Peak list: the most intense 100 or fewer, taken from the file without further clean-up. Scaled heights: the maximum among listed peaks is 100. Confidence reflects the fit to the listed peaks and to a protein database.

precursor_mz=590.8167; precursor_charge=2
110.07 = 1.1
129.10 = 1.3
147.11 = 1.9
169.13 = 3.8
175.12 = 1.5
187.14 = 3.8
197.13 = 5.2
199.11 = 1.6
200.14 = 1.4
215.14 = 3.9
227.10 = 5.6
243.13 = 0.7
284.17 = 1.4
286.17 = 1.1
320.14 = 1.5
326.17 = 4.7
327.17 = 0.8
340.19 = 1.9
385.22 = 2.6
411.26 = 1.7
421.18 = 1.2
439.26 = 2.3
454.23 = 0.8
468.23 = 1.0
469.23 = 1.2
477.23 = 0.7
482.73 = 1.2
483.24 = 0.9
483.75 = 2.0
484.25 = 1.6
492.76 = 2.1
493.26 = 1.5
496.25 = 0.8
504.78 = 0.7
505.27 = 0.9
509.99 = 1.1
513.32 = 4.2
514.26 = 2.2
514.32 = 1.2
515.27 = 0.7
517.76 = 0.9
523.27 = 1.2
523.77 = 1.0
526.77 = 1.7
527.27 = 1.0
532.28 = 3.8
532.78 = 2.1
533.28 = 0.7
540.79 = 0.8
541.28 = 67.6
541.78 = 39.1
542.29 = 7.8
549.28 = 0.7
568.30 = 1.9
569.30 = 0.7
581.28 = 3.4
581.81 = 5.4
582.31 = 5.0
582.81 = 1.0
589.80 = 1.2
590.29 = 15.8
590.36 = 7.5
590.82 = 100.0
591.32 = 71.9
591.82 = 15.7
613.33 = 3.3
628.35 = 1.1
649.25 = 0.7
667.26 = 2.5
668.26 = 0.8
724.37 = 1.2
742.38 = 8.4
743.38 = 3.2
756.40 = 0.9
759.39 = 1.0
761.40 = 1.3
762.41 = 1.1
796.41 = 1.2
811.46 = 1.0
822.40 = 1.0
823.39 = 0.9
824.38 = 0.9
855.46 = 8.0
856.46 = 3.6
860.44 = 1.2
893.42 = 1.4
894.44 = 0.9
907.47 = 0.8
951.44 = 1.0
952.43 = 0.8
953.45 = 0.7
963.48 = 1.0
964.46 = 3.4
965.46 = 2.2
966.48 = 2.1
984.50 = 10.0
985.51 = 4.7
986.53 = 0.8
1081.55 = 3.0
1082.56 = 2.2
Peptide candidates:
#1 VPQ(+0.98)IEVETHK [0.99]
Mods: deamidation on Q3
Elemental formula: C52H85N13O18
Calculated mass: 1179.6136 Da
Matched intensity: 78%
Cleavages seen: 8 of 9
Protein: Cytoplasmic dynein 1 heavy chain 1 (DYNC1H1, Q14204)
Position in protein: 2552-2561
Organism: Homo sapiens
Residues the ladder does not order: V6-E7
Fragment matches: imm. H 110.07 | internal PQ(+0.98) 227.10 | y2 284.17 | b3 326.17 | internal PQ(+0.98)I 340.19 | y3 385.22 | a4 411.26 | b4 439.26 | internal PQ(+0.98)IE 469.23 | y8-H2O^2 483.75 | y8-H2O^2 isotope 484.25 | y8^2 492.76 | y8^2 isotope 493.26 | y4-H2O 496.25 | b9^2 517.76 | y9-H2O^2 532.28 | y9-H2O^2 isotope 532.78 | y9-H2O^2 2nd isotope 533.28 | y9^2 541.28 | y9^2 isotope 541.78 | y9^2 2nd isotope 542.29 | b5 568.30 | b5 isotope 569.30 | prec-H2O^2 581.81 | prec-H2O^2 isotope 582.31 | prec^2 590.82 | prec^2 isotope 591.32 | prec^2 2nd isotope 591.82 | y5 613.33 | y6 742.38 | y6 isotope 743.38 | b7 796.41 | y7 855.46 | y7 isotope 856.46 | y8 984.50 | y8 isotope 985.51 | y9 1081.55 | y9 isotope 1082.56

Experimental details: Derived from Homo sapiens. Enzyme used for proteolysis: trypsin. Fragmentation mode: HCD.